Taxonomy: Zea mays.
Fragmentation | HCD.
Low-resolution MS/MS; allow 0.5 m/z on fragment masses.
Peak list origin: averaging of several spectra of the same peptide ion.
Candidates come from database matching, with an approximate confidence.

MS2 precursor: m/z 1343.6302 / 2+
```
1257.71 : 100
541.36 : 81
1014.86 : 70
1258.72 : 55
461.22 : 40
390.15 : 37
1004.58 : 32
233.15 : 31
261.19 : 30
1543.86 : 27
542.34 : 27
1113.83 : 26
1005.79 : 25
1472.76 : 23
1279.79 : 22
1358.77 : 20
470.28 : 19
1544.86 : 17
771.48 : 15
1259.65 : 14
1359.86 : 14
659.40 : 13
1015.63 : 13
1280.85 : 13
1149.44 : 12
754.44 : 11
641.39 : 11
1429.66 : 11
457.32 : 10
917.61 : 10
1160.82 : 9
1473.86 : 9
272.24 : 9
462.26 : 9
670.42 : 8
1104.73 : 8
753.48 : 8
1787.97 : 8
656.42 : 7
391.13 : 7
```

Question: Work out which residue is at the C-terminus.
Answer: It is arginine (R).

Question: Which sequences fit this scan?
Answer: PYEAPTPGSGWANTPGVSFNDAPTPR [99%]

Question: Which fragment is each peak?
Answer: {"233.15": "a2", "261.19": "b2", "272.24": "y2", "390.15": "b3", "391.13": "b3 13C", "461.22": "b4", "462.26": "b4 13C", "470.28": "y4", "541.36": "y5", "542.34": "y5 13C", "641.39": "b6-H2O", "656.42": "y6", "659.40": "b6", "753.48": "y7-NH3", "917.61": "y8", "1004.58": "y9", "1014.86": "y20++", "1104.73": "y22-H2O++", "1113.83": "y22++", "1149.44": "y23++", "1160.82": "y11", "1257.71": "y12", "1258.72": "y12 13C", "1358.77": "y13", "1359.86": "y13 13C", "1429.66": "b14", "1472.76": "y14", "1473.86": "y14 13C", "1543.86": "y15", "1544.86": "y15 13C"}